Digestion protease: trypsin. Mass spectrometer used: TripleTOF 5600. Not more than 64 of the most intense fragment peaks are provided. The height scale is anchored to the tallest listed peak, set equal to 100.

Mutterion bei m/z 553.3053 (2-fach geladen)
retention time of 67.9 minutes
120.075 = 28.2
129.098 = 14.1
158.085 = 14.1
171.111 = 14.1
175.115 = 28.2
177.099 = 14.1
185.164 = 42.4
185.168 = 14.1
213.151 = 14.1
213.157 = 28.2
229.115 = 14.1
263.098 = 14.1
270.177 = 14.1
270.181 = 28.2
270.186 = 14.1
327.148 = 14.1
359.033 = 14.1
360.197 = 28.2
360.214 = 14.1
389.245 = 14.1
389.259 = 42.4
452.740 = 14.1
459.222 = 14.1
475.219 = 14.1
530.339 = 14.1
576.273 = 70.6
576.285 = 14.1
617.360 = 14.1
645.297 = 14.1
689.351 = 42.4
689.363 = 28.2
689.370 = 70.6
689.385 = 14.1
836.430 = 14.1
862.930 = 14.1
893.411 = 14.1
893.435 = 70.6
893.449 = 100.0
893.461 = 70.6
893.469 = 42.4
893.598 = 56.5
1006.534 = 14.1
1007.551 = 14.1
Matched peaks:
* 360.197 = y4
* 475.219 = y5 +D
* 576.273 = y6 +T
* 689.363 = y7 +I
* 836.430 = y8 +F
* 893.449 = y9 +G
* 1006.534 = y10 +L
* 213.157 = b2 +VL
* 270.181 = b3 +G
* 530.339 = b5 +FI
* 229.115 = y5-H2O^2
* 185.164 = a2
Match: VLGFITDAGGR (99%)
PTMs: none; Formula: C49H80N14O15; Error: +3.0 ppm; Residues the ladder does not order: A8-R11